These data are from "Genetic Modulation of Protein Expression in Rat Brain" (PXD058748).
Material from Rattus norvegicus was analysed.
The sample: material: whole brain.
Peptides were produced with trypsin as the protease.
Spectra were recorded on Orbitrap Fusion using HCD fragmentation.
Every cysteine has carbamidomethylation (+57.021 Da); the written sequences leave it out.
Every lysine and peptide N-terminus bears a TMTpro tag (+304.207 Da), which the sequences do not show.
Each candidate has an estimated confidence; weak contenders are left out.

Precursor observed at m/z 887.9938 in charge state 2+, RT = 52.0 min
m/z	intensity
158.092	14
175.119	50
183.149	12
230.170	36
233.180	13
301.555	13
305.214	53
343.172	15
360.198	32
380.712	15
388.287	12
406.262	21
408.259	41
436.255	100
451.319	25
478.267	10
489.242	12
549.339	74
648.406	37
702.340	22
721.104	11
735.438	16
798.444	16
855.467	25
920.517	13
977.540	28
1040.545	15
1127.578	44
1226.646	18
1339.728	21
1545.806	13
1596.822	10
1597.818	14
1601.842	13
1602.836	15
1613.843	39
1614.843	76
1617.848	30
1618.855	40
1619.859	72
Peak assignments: y1-NH3 (158.092), y1 (175.119), intact tag (305.214), y3-NH3 (343.172), y3 (360.198), a1 (408.259), b1 (436.255), y4 (489.242), b2 (549.339), b3 (648.406), b4 (735.438), y7 (798.444), y8 (855.467), b6 (920.517), b7 (977.540), y10 (1040.545), y11 (1127.578), y12 (1226.646), y13 (1339.728)
Assignment: MLVSGQGPLVENAR [0.99]
Modified residues: only the fixed ones
Molecular formula: C70[13C]7H132N20[15N]2O23S
Monoisotopic mass: 1773.9732 Da
Cleavages seen: 9 of 13
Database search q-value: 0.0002
From protein: Haloacid dehalogenase like hydrolase domain containing 5 (Hdhd5, D3ZQB6)
Protein's organism: Rattus norvegicus
Observed mass: 1773.973 Da